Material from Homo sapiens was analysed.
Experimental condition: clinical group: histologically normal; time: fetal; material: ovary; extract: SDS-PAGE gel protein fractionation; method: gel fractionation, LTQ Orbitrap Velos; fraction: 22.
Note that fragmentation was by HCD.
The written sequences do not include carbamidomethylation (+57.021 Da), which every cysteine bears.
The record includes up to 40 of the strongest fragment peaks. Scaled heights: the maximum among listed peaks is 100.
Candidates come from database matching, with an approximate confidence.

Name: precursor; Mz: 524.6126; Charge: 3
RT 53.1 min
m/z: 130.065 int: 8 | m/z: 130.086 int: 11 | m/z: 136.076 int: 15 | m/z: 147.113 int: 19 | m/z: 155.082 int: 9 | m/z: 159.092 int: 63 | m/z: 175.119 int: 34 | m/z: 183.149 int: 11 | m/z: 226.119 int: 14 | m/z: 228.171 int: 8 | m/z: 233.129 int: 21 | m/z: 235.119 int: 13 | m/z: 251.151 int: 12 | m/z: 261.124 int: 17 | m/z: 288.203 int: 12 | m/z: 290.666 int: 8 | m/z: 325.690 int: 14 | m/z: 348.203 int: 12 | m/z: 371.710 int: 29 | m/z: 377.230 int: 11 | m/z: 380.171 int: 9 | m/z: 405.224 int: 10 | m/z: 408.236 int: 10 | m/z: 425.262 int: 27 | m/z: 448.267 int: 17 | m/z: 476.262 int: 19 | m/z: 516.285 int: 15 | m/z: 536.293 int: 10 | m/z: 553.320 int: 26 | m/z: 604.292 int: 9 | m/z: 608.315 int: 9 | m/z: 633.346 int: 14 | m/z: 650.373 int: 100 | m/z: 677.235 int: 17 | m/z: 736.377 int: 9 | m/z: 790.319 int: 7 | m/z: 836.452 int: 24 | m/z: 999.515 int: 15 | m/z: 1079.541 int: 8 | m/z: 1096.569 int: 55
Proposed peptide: AGPLHPYWPQHLR, probability 0.99
Error: +0.2 ppm
Intensity explained: 78%
Protein: 3-beta-hydroxysteroid-Delta(8),Delta(7)-isomerase (EBP, Q15125)
Residues: 5-17
Organism: Homo sapiens
Precursor neutral mass: 1570.816 Da
Peak identities: 136.076 Imm-Y, 155.082 internal GP, 159.092 Imm-W, 175.119 y1, 226.119 b3, 233.129 internal PY-CO, 235.119 internal HP, 251.151 internal LH, 261.124 internal PY, 288.203 y2, 325.690 y5²⁺, 348.203 internal PLH, 405.224 internal GPLH, 408.236 y3-NH3, 425.262 y3, 448.267 a5, 476.262 b5, 536.293 y4-NH3, 553.320 y4, 608.315 internal PLHPY, 633.346 y5-NH3, 650.373 y5, 736.377 b7, 836.452 y6, 999.515 y7, 1079.541 y8-NH3, 1096.569 y8